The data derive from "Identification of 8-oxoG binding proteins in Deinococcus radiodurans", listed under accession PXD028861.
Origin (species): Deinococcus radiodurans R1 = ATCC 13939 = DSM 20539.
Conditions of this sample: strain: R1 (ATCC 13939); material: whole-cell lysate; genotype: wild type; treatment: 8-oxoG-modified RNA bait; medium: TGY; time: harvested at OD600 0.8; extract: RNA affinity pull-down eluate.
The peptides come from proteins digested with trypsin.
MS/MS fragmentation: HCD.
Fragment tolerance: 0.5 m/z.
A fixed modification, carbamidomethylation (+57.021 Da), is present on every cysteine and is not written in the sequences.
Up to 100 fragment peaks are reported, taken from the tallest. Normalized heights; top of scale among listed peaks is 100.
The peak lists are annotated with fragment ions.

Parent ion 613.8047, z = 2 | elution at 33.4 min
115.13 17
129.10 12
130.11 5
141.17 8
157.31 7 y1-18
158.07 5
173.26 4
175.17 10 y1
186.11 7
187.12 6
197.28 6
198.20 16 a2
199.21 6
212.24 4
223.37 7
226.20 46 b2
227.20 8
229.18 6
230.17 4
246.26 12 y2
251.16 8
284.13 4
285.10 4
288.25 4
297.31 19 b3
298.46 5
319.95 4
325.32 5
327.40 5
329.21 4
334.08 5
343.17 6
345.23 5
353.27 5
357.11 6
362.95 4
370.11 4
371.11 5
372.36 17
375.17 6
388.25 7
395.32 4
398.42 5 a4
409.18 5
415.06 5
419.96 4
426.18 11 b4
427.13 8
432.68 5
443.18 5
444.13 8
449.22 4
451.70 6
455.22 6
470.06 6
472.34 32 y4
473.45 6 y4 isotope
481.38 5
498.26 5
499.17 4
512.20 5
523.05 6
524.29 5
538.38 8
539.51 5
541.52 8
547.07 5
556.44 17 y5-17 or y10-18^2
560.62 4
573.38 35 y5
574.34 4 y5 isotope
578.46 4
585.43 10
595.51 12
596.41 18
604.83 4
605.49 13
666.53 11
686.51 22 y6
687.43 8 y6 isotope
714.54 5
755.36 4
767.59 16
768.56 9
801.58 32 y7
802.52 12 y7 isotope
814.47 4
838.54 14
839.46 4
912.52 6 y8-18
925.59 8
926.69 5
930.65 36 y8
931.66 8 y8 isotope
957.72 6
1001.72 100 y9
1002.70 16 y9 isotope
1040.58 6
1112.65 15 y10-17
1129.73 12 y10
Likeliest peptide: PQAEDITPEAR
ID confidence: 0.99
Theoretical neutral mass: 1225.5939 Da
Intensity explained: 49%
Cleavages seen: 9 of 10
Protein: Citrate synthase (gltA, Q9RWB2)
Location: 108-118
Taxon: Deinococcus radiodurans
Observed mass: 1225.595 Da
Stretches of unproven order: P8-E9